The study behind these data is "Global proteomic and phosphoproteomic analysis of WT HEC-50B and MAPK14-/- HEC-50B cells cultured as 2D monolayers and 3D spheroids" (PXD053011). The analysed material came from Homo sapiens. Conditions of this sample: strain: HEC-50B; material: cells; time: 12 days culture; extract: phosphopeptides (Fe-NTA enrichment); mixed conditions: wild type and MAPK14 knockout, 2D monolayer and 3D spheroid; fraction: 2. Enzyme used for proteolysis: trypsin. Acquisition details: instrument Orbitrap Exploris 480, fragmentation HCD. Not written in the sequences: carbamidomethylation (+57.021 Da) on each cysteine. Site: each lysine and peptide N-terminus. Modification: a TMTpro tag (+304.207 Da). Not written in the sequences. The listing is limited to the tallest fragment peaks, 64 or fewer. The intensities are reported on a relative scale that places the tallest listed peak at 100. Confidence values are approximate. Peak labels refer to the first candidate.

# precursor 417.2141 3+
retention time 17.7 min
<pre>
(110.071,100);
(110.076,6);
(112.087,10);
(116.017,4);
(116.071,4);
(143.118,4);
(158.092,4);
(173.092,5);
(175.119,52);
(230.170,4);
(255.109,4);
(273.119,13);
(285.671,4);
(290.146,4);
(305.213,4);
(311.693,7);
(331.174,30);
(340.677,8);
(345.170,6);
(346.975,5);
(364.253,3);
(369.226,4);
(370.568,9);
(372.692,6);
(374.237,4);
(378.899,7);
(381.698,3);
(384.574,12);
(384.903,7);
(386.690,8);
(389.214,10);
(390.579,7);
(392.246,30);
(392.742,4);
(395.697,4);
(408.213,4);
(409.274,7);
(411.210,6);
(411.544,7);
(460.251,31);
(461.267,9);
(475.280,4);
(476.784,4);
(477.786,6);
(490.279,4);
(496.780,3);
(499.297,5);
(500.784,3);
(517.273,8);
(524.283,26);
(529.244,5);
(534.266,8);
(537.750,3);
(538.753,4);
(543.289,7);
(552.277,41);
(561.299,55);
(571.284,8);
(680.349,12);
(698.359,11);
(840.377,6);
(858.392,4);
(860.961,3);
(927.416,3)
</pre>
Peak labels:
* 175.119 = y1+ +R
* 290.146 = y2+ +D
* 389.214 = y3+ +V
* 460.251 = y4+ +A
* 561.299 = y5+ +T
* 698.359 = y6+ +H
* 858.392 = y7+ +C
* 392.246 = b1+ +S
* 552.277 = b2+ +C
* 345.170 = b3++ +H
* 395.697 = b4++ +T
* 158.092 = y1-NH3+
* 273.119 = y2-NH3+
* 543.289 = y5-H2O+
* 680.349 = y6-H2O+
* 340.677 = y6-H2O++
* 840.377 = y7-H2O+
* 534.266 = b2-H2O+
* 386.690 = b4-H2O++
* 364.253 = a1+
* 524.283 = a2+
* 411.210 = precursor-H2O+++
* 173.092 = int TA
* 110.071 = immonium H
* 112.087 = immonium R-NH3
* 305.213 = intact tag
* 411.544 = precursor-H2O+++ isotope
Best match: SCHTAVDR (confident, 99%)
Mods: only the fixed ones; Precursor error: -0.1 ppm; Explained intensity: 68%; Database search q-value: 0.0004; Stretches of unproven order: none